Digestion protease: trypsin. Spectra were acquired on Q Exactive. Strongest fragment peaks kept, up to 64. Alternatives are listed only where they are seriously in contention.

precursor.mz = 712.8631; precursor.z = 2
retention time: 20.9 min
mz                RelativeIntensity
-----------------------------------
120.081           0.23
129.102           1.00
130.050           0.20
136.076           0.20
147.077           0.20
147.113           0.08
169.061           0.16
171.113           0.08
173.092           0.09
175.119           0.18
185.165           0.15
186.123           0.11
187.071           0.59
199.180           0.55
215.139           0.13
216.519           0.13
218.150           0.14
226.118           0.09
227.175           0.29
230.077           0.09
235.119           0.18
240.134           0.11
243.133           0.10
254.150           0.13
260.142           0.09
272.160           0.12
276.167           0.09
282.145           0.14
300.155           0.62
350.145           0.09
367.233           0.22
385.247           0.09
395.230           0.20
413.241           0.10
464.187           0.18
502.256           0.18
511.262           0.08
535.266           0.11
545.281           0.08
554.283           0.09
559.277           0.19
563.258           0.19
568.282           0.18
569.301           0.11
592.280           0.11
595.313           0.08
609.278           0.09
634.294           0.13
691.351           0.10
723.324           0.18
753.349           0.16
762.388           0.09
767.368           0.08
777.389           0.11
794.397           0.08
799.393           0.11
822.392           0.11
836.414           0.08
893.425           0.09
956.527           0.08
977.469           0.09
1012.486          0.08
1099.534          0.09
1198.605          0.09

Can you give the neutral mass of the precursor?
The m/z less the proton mass (1.00728), all multiplied by 2, is 1423.712 Da.

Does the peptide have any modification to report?
Nope.

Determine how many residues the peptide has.
Its length is 13 residues.

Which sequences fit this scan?
EGLIMKPHDNVAT
How sure: 99%

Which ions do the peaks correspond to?
b3+	300.155
b2+	187.071
b4-H2O+	395.230
internal PHDNV	563.258
b10-H2O++	559.277
b10++	568.282
internal PHDN	464.187
b9-H2O++	502.256
y7+	753.349
b2-H2O+	169.061
b3-H2O+	282.145
internal PHDNVA	634.294
a3+	272.160
b4+	413.241
internal PHD	350.145
y2-H2O+	173.092
y10-H2O++	554.283
a4+	385.247
b9++	511.262
y9+	1012.486

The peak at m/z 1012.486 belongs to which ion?
The ion at m/z 1012.486 is y9+, corresponding to the last 9 residues (MKPHDNVAT), charge 1+.

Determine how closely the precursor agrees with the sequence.
The m/z should be 712.8638 in theory, so the error is -0.9 ppm.